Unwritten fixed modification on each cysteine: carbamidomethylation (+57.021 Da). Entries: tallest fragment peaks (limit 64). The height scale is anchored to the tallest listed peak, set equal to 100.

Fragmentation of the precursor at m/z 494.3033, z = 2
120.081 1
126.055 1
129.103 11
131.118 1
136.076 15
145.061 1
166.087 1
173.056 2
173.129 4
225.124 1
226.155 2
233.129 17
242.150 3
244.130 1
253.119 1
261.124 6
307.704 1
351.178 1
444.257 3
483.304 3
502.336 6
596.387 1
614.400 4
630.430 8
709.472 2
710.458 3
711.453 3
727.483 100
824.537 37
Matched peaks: 502.34 y4; 630.43 y5; 727.48 y6; 824.54 y7; 261.12 b2; 709.47 y6-18; 710.46 y6-17; 233.13 a2; 226.16 int(PK); 483.30 int(PKTR); 596.39 int(PKTRL); 136.08 imm. Y
Candidates: {"YPPKTRLL": 0.99}
Elemental formula: C47H78N12O11
Theoretical neutral mass: 986.5913 Da
Precursor error: +0.8 ppm
Share of listed intensity explained: 83%
Backbone bonds with an ion: 4 of 7
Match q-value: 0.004
From protein: ATP synthase F(0) complex subunit B1, mitochondrial (asb-1, Q20053)
Taxon: Caenorhabditis elegans
Peptide ends: one end was not made by the enzyme
Order not fixed by the main ion series: T5-L8

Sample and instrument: The sample analysed here came from Caenorhabditis elegans. Sample details: strain: syp-4::ha(ie29); gfp::cosa-1(meIs8); genotype: HA-tagged SYP-4, GFP-tagged COSA-1; material: meiotic nuclei from germline; time: young adult (48 hours after L1); medium: peptone-enriched nematode growth medium with E. coli OP50; treatment: bait: anti-HA antibody (SYP-4::HA); extract: anti-HA immunoprecipitation, in-gel digestion. The digest was prepared with chymotrypsin.